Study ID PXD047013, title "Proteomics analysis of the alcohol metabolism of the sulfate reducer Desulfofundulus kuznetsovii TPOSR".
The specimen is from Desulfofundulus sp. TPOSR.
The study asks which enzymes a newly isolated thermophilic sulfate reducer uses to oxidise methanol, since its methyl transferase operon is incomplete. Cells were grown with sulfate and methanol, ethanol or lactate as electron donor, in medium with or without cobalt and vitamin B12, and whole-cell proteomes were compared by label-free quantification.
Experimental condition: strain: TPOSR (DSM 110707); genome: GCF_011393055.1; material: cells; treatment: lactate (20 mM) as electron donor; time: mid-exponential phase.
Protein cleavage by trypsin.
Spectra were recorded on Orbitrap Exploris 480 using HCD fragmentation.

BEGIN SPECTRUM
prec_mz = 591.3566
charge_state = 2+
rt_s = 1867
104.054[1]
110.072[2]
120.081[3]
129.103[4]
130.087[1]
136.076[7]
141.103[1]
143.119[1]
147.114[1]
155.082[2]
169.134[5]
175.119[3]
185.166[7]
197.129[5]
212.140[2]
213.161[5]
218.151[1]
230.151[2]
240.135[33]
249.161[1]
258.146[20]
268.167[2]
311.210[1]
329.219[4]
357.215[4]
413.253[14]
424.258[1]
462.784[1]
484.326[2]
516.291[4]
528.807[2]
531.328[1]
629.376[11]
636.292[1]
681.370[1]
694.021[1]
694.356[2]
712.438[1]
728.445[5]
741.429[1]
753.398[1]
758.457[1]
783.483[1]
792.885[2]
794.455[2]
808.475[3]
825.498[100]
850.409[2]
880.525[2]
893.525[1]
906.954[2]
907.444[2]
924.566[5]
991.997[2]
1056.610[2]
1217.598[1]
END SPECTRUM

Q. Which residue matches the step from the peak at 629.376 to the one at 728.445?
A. Spacing 99.069 -> valine (V), residue mass 99.068.

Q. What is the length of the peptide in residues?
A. Residue count: 11.

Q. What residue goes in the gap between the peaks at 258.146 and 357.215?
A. Delta = 99.069; match: valine (V) (residue mass 99.068).

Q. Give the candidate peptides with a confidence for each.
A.
- GSIVPVINLNR	secure, 99%

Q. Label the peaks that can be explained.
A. 169.134 internal-VP-CO, 175.119 y1, 185.166 internal-IV-CO, 197.129 internal-VP, 213.161 internal-IV, 230.151 a3, 240.135 b3-H2O, 258.146 b3, 329.219 a4, 357.215 b4, 413.253 y7(2+), 424.258 internal-PVIN, 462.784 y8(2+), 516.291 y4, 629.376 y5, 728.445 y6, 808.475 y7-NH3, 825.498 y7, 924.566 y8

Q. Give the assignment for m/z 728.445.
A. m/z 728.445 = y6; the last 6 residues (VINLNR), charge 1+.